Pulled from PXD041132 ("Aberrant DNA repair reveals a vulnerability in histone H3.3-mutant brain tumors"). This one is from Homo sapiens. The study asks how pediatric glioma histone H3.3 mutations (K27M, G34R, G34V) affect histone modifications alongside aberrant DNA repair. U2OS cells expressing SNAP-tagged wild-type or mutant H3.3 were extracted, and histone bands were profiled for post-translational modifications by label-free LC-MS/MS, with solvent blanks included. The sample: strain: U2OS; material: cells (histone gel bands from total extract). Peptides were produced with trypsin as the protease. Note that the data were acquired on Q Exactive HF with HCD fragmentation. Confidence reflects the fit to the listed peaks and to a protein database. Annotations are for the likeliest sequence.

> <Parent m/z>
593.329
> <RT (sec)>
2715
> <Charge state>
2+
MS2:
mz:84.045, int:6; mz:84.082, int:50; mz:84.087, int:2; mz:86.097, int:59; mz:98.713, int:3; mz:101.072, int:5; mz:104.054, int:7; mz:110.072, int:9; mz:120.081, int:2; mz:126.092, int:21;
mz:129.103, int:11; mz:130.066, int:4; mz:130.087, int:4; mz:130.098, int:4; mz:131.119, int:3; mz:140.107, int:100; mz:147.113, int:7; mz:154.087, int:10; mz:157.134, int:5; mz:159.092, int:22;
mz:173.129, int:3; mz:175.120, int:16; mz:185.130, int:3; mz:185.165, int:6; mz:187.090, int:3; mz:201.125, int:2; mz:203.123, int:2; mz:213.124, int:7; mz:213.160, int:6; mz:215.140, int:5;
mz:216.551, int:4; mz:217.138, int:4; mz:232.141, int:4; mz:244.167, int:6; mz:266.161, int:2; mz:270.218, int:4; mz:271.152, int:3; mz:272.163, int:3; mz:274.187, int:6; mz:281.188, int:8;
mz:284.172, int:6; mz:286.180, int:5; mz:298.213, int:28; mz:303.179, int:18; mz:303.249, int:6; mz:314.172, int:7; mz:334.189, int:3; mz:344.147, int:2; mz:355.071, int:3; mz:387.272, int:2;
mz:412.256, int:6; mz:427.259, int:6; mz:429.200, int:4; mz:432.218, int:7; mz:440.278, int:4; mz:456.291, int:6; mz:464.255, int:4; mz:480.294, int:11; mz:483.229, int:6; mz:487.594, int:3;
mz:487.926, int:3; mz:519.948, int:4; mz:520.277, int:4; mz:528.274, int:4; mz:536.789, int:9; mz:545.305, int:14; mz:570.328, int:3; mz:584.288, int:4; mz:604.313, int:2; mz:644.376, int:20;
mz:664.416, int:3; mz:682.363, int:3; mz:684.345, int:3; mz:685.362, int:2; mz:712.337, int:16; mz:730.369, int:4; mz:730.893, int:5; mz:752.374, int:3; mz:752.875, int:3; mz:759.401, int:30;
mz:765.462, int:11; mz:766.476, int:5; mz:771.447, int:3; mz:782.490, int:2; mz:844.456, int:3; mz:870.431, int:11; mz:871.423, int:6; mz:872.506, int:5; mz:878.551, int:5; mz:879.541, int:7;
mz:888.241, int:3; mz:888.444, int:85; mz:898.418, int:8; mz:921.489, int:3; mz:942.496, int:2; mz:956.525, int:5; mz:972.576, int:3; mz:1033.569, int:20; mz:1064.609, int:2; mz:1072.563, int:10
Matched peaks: {"175.12": "y1", "303.18": "y2", "432.22": "y3", "545.31": "y4", "644.38": "y5", "759.40": "y6", "888.44": "y7", "1072.56": "y8", "536.79": "y8^2", "298.21": "b2", "427.26": "b3", "528.27": "y4-NH3", "314.17": "y5-NH3^2", "870.43": "y7-H2O", "871.42": "y7-NH3", "281.19": "b2-NH3", "270.22": "a2", "344.15": "int. EDV", "429.20": "int. K[+56.0262]ED", "84.05": "Imm-E-H2O", "86.10": "Imm-L/I", "101.07": "Imm-Q"}
Best candidate: LK[+56.0262]EDVLEQR (0.90)
Chemical formula: C51H88N14O18; Calculated mass: 1184.6401 Da; Cleavages seen: 8 of 8; Protein's organism: Homo sapiens; Precursor neutral mass: 1184.643 Da; Order taken from the database: none